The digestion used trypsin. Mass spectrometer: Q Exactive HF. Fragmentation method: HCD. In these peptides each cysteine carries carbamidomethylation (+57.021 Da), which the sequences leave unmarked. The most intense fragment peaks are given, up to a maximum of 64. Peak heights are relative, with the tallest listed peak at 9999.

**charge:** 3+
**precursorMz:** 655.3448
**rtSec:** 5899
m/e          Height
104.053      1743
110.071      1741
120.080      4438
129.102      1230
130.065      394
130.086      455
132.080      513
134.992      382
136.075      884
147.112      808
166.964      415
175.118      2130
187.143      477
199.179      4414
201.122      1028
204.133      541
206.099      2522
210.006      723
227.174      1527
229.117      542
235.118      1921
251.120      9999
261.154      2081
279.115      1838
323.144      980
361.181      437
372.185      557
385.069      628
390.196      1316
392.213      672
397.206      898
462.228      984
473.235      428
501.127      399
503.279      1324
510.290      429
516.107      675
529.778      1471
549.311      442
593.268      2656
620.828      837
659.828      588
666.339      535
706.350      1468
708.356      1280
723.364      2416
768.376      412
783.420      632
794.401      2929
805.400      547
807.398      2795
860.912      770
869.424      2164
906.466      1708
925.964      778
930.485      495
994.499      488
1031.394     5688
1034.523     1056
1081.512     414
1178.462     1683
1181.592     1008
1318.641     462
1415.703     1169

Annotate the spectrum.
y1 +R = 175.12; y3 +AD = 361.18; y4 +T = 462.23; y5 +M = 593.27; y6 +L = 706.35; y7 +T = 807.40; y8 +V = 906.47; y9 +Q = 1034.52; y10 +F = 1181.59; y11 +H = 1318.64; y11^2+ = 659.83; y12 +P = 1415.70; y12^2+ = 708.36; y15^2+ +ANH = 869.42; y16^2+ +L = 925.96; b2 +LL = 227.17; b5 +ANH = 549.31; b7 +PH = 783.42; b7^2+ = 392.21; b8 +F = 930.49; b9^2+ +Q = 529.78; y13-NH3^2+ = 768.38; y15-NH3^2+ = 860.91; b11-H2O^2+ = 620.83; a2 = 199.18; internal-VT = 201.12; internal-HP = 235.12; internal-ANH = 323.14; M immonium = 104.05; H immonium = 110.07; F immonium = 120.08

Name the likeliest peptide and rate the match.
LLANHPHFQVTLMTADR (0.99)

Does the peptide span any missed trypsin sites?
No.